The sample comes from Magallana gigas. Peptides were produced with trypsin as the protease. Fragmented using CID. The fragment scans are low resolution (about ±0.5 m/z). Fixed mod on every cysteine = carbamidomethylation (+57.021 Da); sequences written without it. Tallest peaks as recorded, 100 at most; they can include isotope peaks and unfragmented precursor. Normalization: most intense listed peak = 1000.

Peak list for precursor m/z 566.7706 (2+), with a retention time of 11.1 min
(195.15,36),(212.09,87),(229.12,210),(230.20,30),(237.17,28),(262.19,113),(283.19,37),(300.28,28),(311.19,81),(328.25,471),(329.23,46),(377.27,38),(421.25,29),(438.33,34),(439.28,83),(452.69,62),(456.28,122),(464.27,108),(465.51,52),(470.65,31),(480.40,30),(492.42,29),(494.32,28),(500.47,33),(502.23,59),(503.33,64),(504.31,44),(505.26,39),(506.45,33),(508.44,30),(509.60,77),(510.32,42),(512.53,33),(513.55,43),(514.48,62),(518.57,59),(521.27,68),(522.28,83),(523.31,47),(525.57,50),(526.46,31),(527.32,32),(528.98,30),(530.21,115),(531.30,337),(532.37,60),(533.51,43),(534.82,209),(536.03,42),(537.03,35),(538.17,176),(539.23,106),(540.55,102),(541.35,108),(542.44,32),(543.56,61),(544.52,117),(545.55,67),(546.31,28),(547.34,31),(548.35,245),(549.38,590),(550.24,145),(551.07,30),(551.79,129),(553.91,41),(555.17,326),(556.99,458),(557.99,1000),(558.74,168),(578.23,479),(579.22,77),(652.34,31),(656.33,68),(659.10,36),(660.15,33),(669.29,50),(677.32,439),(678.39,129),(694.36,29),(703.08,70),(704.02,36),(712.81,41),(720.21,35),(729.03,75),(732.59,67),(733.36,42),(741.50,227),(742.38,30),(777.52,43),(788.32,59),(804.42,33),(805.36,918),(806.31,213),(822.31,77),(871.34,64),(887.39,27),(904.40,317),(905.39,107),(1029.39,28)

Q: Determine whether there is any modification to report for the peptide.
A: The answer is no.

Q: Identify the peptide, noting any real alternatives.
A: {"NNVQVNSDSR": "secure, 99%"}

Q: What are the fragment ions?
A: 212.09 b2-NH3 | 229.12 b2 | 262.19 y2 | 311.19 b3-NH3 | 328.25 b3 | 377.27 y3 | 439.28 b4-NH3 | 456.28 b4 | 464.27 y4 | 527.32 a5 | 538.17 b5-NH3 | 555.17 b5 | 557.99 precursor-H2O++ | 578.23 y5 | 579.22 y5 isotope | 652.34 b6-NH3 | 669.29 b6 | 677.32 y6 | 678.39 y6 isotope | 788.32 y7-NH3 | 805.36 y7 | 806.31 y7 isotope | 871.34 b8 | 887.39 y8-NH3 | 904.40 y8 | 905.39 y8 isotope

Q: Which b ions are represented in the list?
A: b2, b3, b4, b5, b6 and b8.

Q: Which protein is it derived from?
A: Contactin (A0A8W8NK61), residues 659 to 668; the same sequence is also encoded elsewhere (other genes: 1).

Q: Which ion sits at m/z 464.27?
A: The signal at m/z 464.27 is annotated y4: the last 4 residues (SDSR), charge 1+.